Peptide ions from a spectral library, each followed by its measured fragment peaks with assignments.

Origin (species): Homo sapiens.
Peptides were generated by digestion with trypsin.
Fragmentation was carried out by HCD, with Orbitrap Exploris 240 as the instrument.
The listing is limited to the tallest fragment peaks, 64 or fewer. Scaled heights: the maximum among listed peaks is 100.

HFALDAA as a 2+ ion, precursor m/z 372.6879
84.0444 15
84.0807 15
86.0964 100 imm. L/I
88.0395 11 imm. D
90.0549 42 y1
101.0710 29
102.0555 4
104.0531 6
110.0714 33 imm. H
113.5874 4
115.0870 4
120.0807 18 imm. F
129.0547 3
129.1022 15
130.0858 9
136.0760 5
141.0660 3
147.1131 16
157.1342 5
158.0927 3
159.0769 3
161.0919 12 y2
169.1338 13
173.1287 6
175.1189 14
187.1446 7
197.1292 6
199.1808 6
215.1384 8
217.1370 18
219.1134 4
245.1321 5
247.1657 3
254.1606 12
257.1394 19 a2
260.1068 4
260.1982 4
266.9995 4
268.0009 8
268.9976 5
272.1494 3
285.0091 17
285.1341 30 b2
286.0097 34
287.0072 26
294.1812 11
338.1612 13 b3-H2O
356.0710 33
356.1703 23 b3
357.0680 34
367.2453 11
450.2816 8
468.2915 4
469.2531 9 b4
502.3356 7
508.3172 3
529.3503 3
539.3345 4
579.3474 3
584.2842 22 b5
627.3235 3
631.3833 4
632.3780 3
647.3473 3
Confidence in the match: 90%

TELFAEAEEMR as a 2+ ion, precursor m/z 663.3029
140.0705 9
143.1178 21
147.0443 5
147.1126 14
159.0763 3
159.0922 10
168.0647 6
171.1131 22
175.1189 14 y1
183.1496 9
185.0912 7
191.0488 4
191.1187 4 internal FA-CO
197.1288 3
201.0865 4 internal AE
203.1026 51 a2
210.0260 12
211.1450 3
213.0870 3 b2-H2O
215.1394 5 internal EL-CO
219.1129 4 internal FA
231.0976 100 b2
233.1295 6
233.1652 19 internal LF-CO
242.1501 22
243.1340 4 internal EL
244.1660 9
258.1444 8
261.1240 3
261.1601 14 internal LF
270.1825 5
276.1559 4
281.1243 3
289.1332 3 y2-NH3
306.1597 12 y2
313.2245 4
326.1711 3 b3-H2O
331.0450 6
332.1960 4 internal LFA
333.2084 4
341.2183 9
344.1823 23 b3
402.0818 12
403.0852 13
435.2021 7 y3
440.2862 3
491.2559 3
548.2813 4
550.1521 3
564.2328 7
635.2798 27 y5
641.2469 4
661.3655 7
671.4112 18
686.8027 3
746.3155 3 y6-H2O
760.4329 5
764.3234 31 y6
786.4412 7
835.3585 67 y7
885.5022 9
982.4291 66 y8
984.5728 11
1095.5145 36 y9
Confidence in the match: 99%

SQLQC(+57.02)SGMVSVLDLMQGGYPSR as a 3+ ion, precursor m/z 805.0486
169.0967 6 internal VS-H2O
173.1286 7
175.1191 22 y1
181.0608 5
186.0870 5 internal QG
187.1079 13 internal VS
201.1237 10 internal LD-CO
213.1610 4 internal VL
216.0977 48 b2
229.1178 11 internal LD
242.1495 6 internal QL
260.1069 8 internal MQ
262.1504 5 y2
328.1885 9 internal VLD
329.1809 15 b3
342.1738 18 y3-NH3
359.2039 70 y3
373.6831 9 y7-H2O²⁺
415.2188 12 internal SVLD
436.1312 6 internal C(+57.02)SGM
444.1889 5
457.2415 12 b4
519.2917 8
522.2717 16 y4
530.7305 13
539.7441 5
579.2884 21 y5
580.2685 11
617.2750 11 b5
636.3107 100 y6
704.3038 5 b6
743.3125 5 b7-H2O
744.3124 5 b7-NH3
746.3570 6 y7-H2O
747.3406 18 y7-NH3
748.3550 5
761.3296 13 b7
764.3698 78 y7
766.3914 6
790.4147 6
795.9221 5
816.3698 5
845.3705 5
861.3531 5
874.3638 5 b8-H2O
875.3550 8 b8-NH3
892.3644 21 b8
895.4083 69 y8
973.4065 5 b9-H2O
974.4091 5 b9-NH3
991.4340 19 b9
1008.4994 27 y9
1017.5630 6
1060.4513 20 b10-H2O
1078.4608 11 b10
1106.4944 6 y10-NH3
1123.5172 55 y10
1159.5211 6 b11-H2O
1177.5393 5 b11
1236.5989 37 y11
1335.6644 7 y12
1405.6541 9 b13
1407.7063 5
1422.6993 13 y13
Confidence in the match: 99%